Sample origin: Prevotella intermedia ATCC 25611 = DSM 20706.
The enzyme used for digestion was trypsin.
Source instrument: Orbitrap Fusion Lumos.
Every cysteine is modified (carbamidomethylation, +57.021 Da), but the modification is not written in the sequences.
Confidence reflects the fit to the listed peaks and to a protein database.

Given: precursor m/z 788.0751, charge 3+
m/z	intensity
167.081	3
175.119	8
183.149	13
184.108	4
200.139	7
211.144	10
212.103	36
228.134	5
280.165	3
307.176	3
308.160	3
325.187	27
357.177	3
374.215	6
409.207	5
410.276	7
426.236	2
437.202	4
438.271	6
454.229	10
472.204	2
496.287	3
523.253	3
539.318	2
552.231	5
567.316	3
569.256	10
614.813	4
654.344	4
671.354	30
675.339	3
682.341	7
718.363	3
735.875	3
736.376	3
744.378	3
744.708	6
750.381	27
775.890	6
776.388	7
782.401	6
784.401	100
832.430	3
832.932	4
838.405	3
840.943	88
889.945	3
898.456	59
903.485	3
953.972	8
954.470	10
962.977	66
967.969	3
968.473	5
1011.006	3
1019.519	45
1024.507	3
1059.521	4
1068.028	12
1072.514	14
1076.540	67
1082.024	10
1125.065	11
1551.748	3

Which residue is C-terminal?
Arginine, written R.

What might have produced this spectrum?
LPNLEDLPEIRPHYATEAQR
Match confidence: high, 99%

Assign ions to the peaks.
175.119 → y1
183.149 → a2
184.108 → int(PN-CO)
200.139 → int(NL-CO)
211.144 → b2
212.103 → int(PN)
228.134 → int(NL)
307.176 → b3-H2O
308.160 → b3-NH3
325.187 → b3
357.177 → int(NLE)
374.215 → y3
410.276 → a4
438.271 → b4
454.229 → int(PNLE)
472.204 → int(NLED)
496.287 → int(PEIR)
539.318 → a5
567.316 → b5
569.256 → int(PNLED)
614.813 → y10 2+
654.344 → a6
671.354 → y11 2+
675.339 → y6
682.341 → b6
735.875 → y12 2+
736.376 → y12 2+ iso1
750.381 → y19 3+
775.890 → y13-NH3 2+
776.388 → y13-NH3 2+ iso1
782.401 → precursor-NH3 3+
784.401 → y13 2+
832.430 → y14-NH3 2+
832.932 → y14-NH3 2+ iso1
838.405 → y7
840.943 → y14 2+
889.945 → y15-NH3 2+
898.456 → y15 2+
953.972 → y16-H2O 2+
954.470 → y16-NH3 2+
962.977 → y16 2+
1011.006 → y17-NH3 2+
1019.519 → y17 2+
1068.028 → y18-NH3 2+
1072.514 → y9
1076.540 → y18 2+
1125.065 → y19 2+